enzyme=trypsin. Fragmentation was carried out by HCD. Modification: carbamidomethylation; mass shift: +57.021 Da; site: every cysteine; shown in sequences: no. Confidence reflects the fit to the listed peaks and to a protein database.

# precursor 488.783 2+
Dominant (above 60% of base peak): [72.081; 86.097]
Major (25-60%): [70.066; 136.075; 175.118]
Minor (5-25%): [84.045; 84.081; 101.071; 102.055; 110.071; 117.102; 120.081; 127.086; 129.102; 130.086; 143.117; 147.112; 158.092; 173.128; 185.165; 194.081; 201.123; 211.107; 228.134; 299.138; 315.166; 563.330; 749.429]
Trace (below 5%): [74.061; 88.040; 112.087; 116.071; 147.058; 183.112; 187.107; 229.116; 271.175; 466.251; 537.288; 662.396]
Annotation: 72.081: imm(V), 86.097: imm(L/I), 175.118: y1, 120.081: imm(F), 749.429: y6, 101.071: imm(Q), 84.045: imm(Q-NH3), 228.134: b2, 315.166: b3, 211.107: b2-NH3, 158.092: y1-NH3, 563.330: y4, 112.087: imm(R-NH3), 662.396: y5, 187.107: internal SV, 271.175: y2-NH3
Proposed peptide: VQSVQFIR
Assignment confidence: high
Other contenders: n/a
Elemental formula: C44H73N13O12; Backbone bonds with an ion: 4 of 7; Neutral mass: 975.551 Da; Residues whose order the peaks leave open: V1-Q2, Q5-I7